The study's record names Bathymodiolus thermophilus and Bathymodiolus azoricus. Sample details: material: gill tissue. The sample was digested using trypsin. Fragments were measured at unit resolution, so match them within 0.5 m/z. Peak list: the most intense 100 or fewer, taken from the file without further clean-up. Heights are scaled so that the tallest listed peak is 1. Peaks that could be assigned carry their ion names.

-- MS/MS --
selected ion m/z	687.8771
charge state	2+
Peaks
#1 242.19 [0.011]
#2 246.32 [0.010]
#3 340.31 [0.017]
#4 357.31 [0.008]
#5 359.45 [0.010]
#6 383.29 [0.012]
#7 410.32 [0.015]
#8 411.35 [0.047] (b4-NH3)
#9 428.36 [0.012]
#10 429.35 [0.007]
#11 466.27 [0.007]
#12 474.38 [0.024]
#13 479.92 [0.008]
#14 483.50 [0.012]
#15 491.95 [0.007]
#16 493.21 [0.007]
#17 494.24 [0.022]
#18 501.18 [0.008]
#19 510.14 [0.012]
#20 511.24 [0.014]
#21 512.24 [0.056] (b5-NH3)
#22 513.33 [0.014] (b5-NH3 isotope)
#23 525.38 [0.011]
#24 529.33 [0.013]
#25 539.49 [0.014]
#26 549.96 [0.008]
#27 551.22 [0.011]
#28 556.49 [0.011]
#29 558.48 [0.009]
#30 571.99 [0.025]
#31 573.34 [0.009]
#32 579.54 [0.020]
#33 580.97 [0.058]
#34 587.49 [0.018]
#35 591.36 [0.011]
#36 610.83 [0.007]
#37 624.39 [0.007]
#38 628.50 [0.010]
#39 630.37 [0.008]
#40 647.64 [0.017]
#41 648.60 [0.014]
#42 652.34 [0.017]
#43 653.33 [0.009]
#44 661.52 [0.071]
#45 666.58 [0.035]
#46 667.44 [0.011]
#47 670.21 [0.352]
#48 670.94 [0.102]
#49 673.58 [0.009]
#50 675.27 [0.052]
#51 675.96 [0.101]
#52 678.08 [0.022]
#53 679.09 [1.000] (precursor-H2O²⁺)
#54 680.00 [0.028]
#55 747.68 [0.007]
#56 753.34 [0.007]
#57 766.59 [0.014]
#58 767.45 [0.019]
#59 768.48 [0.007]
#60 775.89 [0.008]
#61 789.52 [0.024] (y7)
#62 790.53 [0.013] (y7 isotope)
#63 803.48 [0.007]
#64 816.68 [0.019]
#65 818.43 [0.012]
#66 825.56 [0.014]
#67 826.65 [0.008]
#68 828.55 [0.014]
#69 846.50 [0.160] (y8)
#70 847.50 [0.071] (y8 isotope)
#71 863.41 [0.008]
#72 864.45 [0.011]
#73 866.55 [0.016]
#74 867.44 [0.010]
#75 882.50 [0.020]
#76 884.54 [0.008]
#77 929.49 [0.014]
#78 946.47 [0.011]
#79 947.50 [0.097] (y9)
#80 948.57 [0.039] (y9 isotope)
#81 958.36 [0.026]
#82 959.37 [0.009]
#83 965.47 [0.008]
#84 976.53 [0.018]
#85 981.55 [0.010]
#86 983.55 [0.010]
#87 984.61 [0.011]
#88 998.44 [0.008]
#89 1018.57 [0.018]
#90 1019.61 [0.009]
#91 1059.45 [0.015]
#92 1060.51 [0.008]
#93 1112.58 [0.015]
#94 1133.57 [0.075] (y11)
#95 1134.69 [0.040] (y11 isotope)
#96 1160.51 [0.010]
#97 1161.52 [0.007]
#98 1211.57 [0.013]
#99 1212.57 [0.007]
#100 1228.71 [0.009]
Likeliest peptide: QIDATGTTLDIVK (high)
Modified residues: none | Calculated mass: 1373.7402 Da | Precursor mass error: -0.4 ppm | Explained intensity: 48% | Bonds covered: 4 of 12 | Precursor neutral mass: 1373.740 Da | Order not fixed by the main ion series: Q1-I2, D3-A4, T7-K13